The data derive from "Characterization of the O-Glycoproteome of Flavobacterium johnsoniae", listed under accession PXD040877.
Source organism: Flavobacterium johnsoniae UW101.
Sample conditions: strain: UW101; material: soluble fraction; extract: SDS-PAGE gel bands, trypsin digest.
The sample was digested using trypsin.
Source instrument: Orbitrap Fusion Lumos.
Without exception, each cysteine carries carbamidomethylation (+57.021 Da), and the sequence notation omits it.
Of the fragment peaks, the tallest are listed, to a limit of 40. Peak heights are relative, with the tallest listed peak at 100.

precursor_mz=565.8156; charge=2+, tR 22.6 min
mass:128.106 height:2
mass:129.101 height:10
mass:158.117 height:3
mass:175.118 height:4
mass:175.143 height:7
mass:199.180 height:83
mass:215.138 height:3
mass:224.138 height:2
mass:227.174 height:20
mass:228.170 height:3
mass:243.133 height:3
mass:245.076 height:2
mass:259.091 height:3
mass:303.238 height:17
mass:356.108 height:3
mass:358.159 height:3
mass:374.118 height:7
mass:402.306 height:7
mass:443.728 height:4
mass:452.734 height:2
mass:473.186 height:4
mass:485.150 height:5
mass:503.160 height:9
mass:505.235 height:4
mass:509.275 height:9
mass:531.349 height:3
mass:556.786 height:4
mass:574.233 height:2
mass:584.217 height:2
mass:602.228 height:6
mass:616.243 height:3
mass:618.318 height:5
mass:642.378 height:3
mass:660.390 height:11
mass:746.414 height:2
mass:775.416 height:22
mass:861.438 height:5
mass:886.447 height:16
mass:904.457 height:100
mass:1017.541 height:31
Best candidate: IIEDEEVKK[Dimethyl] 70%; or IIEDEEVK[Dimethyl]K 20%
From protein: Glutamate synthase [NADPH] large chain (Fjoh_2161, A5FHX7)
Species: Flavobacterium johnsoniae
Measured neutral mass: 1129.617 Da
Annotation (first sequence): 158.12 is y1-17, 175.14 is y1, 199.18 is a2, 215.14 is internal-IE-28, 227.17 is b2, 228.17 is internal-VK, 243.13 is internal-IE, 245.08 is internal-ED, 259.09 is internal-EE, 303.24 is y2, 356.11 is internal-EDE-18, 358.16 is internal-IED, 374.12 is internal-EDE, 402.31 is y3, 443.73 is y7-18^2, 452.73 is y7^2, 473.19 is internal-DEEV, 503.16 is internal-EDEE, 509.28 is y8^2, 531.35 is y4, 642.38 is y5-18, 660.39 is y5, 775.42 is y6, 886.45 is y7-18, 904.46 is y7, 1017.54 is y8